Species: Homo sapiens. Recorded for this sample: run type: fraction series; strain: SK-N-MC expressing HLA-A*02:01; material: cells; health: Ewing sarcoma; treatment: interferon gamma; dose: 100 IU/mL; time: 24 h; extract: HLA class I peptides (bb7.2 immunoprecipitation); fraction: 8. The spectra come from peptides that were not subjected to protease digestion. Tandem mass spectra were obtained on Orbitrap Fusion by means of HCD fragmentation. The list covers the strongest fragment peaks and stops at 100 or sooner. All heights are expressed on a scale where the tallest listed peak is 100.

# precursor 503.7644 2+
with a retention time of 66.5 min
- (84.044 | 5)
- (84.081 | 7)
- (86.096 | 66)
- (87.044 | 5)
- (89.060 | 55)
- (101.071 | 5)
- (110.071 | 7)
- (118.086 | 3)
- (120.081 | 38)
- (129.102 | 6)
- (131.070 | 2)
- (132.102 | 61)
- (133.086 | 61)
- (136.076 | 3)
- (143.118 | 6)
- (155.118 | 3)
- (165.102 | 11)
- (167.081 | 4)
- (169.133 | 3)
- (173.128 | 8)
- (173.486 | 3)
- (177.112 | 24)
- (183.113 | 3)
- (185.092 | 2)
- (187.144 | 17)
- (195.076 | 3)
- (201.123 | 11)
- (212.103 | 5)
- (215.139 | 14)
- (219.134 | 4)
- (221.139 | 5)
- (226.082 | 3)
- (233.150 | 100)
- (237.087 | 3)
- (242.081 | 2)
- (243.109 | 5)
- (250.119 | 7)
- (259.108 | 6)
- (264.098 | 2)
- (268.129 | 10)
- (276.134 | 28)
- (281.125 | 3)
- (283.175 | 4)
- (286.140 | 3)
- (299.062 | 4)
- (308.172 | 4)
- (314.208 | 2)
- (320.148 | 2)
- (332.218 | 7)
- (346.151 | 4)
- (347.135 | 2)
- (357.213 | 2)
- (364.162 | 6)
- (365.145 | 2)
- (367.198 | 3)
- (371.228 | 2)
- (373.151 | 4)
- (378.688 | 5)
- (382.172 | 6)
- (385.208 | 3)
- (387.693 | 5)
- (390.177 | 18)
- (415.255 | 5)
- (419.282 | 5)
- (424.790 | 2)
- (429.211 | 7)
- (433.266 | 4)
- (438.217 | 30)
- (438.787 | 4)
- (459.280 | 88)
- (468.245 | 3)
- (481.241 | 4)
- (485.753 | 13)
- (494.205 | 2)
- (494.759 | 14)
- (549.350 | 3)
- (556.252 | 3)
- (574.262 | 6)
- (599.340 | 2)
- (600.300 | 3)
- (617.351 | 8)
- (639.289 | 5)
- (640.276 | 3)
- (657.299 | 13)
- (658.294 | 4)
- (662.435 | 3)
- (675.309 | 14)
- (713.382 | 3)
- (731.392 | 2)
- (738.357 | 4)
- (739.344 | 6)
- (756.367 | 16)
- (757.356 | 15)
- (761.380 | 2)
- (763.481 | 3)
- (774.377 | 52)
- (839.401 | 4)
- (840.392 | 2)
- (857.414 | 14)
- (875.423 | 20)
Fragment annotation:
ion	m/z
y1	132.102
y2	233.150
y3	332.218
y4	433.266
y6	617.351
y7	731.392
b2	276.134
b3	390.177
b5	574.262
b6	675.309
b7	774.377
b8	875.423
y2-H2O	215.139
y3-H2O	314.208
y4-H2O	415.255
y6-H2O	599.340
y7-H2O	713.382
b2-NH3	259.108
b3-NH3	373.151
b5-H2O	556.252
b6-H2O	657.299
b7-H2O	756.367
b7-NH3	757.356
b8-H2O	857.414
p-H2O(2+)	494.759
internal PS-H2O	167.081
internal TV-CO	173.128
internal TV-H2O	183.113
internal PS	185.092
internal TV	201.123
internal NP	212.103
internal QN	243.109
internal PST-H2O	268.129
internal PST	286.140
internal PSTV	385.208
immonium Q-NH3	84.044
immonium L/I	86.096
immonium Q	101.071
immonium F	120.081
Suggested sequence: FQNPSTVTL
Estimated confidence: 99%
PTMs: none; From protein: Kinesin-like protein KIF18A (KIF18A, Q8NI77); Position in protein: 714-722; Observed mass: 1005.514 Da; Order not fixed by the main ion series: F1-Q2, P4-S5
Likely also present: AVHKLLTLI, 2+, precursor 504.33. Ions: b3 308.172, b5 549.350, b6 662.435, b7 763.481